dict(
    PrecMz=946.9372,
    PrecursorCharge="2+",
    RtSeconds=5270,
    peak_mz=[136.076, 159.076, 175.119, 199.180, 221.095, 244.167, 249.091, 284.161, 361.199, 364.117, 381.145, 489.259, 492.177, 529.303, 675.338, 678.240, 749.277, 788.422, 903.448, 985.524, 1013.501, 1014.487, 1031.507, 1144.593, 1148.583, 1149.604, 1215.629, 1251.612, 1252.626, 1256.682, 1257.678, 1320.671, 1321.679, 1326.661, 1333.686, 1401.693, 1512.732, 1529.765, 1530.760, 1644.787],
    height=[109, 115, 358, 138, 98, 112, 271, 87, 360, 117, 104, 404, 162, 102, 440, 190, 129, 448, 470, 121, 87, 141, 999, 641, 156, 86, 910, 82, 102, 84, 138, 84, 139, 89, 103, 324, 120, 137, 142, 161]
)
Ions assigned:
ion	m/z
y1	175.119
a2	221.095
b2	249.091
y2	361.199
b3	364.117
y3	489.259
b4	492.177
y4	675.338
b5	678.240
b6	749.277
y5	788.422
y6	903.448
y7-H2O	1013.501
y7-NH3	1014.487
y7	1031.507
y8	1144.593
y9	1215.629
y10	1401.693
y11-NH3	1512.732
y11	1529.765
y11 isotope	1530.760
y12	1644.787
Putative peptide: M(ox)TDQE(cam)AIQDLWQWR (90%)
Formula: C82H121N23O27S; Theoretical neutral mass: 1891.8523 Da; Share of listed intensity explained: 78%; Bond coverage: 12 of 13; Source protein: Nucleophosmin (NPM1, P06748); Taxon: Homo sapiens

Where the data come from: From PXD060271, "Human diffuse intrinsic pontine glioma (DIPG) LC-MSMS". Species: Homo sapiens. Digest: trypsin. Recorded with HCD fragmentation (instrument: Q Exactive HF).